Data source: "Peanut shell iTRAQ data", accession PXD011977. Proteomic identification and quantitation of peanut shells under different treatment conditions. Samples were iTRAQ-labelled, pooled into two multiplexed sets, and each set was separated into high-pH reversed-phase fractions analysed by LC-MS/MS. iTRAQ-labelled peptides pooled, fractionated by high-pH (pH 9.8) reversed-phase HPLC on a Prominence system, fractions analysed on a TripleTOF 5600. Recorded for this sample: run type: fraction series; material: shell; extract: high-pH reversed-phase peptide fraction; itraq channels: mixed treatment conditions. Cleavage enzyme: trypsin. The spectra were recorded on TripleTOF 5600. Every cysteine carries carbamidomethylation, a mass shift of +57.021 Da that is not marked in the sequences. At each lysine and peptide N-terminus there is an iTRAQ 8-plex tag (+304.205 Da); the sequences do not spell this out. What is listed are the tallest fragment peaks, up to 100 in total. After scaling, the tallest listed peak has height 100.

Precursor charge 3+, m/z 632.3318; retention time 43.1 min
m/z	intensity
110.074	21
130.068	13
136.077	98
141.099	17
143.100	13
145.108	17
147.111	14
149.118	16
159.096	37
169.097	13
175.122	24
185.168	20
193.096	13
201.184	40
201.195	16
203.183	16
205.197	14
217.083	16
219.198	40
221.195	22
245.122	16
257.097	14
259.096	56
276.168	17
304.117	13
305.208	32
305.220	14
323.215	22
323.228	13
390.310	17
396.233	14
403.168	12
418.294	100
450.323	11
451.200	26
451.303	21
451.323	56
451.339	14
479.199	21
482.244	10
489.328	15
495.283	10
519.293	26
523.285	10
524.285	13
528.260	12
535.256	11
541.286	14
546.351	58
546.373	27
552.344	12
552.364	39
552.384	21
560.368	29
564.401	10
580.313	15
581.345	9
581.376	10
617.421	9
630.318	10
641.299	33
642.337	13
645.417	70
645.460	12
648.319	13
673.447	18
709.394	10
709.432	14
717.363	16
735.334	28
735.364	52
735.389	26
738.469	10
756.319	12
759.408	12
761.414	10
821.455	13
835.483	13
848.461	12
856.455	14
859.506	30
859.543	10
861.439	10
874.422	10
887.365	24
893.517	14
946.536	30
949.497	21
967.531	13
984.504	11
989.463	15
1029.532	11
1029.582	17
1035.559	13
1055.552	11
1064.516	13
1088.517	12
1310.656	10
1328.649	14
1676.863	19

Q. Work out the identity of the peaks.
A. 175.12 y1, 519.29 y5, 648.32 y6, 735.36 y7, 848.46 y8, 949.50 y9, 1064.52 y10, 418.29 b1, 546.35 b2, 645.42 b3, 946.54 b5, 245.12 y2-NH3, 630.32 y6-H2O, 717.36 y7-H2O, 1029.58 b6-H2O, 617.42 a3

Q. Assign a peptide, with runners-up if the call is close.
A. LQVWDTLSESAVSR
Conf.: high, 99%

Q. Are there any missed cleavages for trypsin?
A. No site was missed.